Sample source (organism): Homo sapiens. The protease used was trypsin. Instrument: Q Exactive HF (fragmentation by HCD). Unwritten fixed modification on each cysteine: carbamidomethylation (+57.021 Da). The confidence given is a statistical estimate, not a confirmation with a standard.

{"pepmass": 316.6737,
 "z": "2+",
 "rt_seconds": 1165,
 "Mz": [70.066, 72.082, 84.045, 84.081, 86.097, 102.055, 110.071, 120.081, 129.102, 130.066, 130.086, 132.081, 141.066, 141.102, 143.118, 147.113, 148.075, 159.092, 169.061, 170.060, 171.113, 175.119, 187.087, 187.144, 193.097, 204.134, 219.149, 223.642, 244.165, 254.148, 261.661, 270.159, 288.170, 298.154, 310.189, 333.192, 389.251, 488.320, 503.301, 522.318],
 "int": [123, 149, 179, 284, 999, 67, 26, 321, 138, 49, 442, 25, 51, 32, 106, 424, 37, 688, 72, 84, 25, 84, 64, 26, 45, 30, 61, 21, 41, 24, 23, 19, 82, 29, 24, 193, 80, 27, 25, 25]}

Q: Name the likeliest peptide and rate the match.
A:
- EGGKGGK (prob. 0.99)

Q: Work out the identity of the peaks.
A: 84.045 = E-H2O immonium; 84.081 = K-NH3 immonium; 102.055 = a1; 129.102 = y1-H2O; 130.086 = y1-NH3; 147.113 = y1; 169.061 = b2-H2O; 204.134 = y2; 223.642 = y5(2+); 389.251 = y4